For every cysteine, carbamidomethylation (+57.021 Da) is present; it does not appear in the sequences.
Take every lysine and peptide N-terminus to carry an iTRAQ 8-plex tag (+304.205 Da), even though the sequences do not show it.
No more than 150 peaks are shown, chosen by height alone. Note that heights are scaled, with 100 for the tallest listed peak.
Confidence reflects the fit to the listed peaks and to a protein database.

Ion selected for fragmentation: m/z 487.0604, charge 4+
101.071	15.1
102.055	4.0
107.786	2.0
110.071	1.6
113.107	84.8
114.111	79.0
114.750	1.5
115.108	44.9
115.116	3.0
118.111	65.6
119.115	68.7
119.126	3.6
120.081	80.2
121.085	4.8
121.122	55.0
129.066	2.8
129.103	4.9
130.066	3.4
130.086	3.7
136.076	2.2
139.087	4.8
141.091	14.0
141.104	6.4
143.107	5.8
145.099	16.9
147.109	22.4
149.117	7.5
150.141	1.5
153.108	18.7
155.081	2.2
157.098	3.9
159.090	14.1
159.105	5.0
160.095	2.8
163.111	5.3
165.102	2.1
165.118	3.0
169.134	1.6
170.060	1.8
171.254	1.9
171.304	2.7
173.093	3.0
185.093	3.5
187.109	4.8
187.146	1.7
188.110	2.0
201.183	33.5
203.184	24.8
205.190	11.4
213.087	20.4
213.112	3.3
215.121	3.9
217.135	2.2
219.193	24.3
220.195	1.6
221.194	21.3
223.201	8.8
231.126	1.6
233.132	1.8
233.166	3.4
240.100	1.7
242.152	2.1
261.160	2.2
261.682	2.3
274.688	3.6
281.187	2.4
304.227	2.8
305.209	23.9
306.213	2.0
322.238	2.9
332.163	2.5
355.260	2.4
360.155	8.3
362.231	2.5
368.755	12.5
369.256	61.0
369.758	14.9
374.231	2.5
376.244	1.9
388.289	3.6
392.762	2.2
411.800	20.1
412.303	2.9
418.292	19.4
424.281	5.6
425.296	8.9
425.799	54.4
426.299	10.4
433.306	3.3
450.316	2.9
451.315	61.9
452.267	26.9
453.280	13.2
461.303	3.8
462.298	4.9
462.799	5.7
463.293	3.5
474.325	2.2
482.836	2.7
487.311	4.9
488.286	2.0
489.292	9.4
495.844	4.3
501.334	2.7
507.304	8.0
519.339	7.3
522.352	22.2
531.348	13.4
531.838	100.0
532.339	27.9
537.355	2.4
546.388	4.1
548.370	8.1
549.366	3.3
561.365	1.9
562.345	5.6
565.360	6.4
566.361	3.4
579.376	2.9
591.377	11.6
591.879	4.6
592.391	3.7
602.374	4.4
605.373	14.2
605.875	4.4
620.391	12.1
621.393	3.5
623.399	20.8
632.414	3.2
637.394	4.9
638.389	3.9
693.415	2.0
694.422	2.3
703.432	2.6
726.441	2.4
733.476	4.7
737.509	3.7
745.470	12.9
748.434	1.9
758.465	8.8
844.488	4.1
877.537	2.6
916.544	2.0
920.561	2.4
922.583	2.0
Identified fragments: 113.107 reporter; 114.111 reporter; 115.108 reporter; 115.116 reporter; 118.111 reporter; 119.115 reporter; 121.122 reporter; 261.682 y_2^2+; 305.209 whole tag; 306.213 whole tag iso1; 360.155 int PDF; 369.256 b_1^2+; 369.758 b_1^2+ iso1; 425.799 b_2^2+; 426.299 b_2^2+ iso1; 433.306 y_1-H2O; 451.315 y_1; 474.325 b_3^2+; 522.352 y_2; 531.838 b_4^2+; 532.339 b_4^2+ iso1; 605.373 b_5^2+; 605.875 b_5^2+ iso1; 623.399 y_3; 703.432 b_7-H2O^2+; 737.509 b_1
Call: KLPDFLTAK [secure, 99%]
Molecular formula: C70[13C]21H153N20[15N]3O22
Precursor error: -2.6 ppm
Intensity explained: 51%
Bond coverage: 8 of 8
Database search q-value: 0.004
Precursor neutral mass: 1944.212 Da
Stretches of unproven order: none

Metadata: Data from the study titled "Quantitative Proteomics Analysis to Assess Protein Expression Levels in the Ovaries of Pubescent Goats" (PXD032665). Source organism: Capra hircus. Proteolysis was carried out with trypsin. Acquired on Q Exactive HF.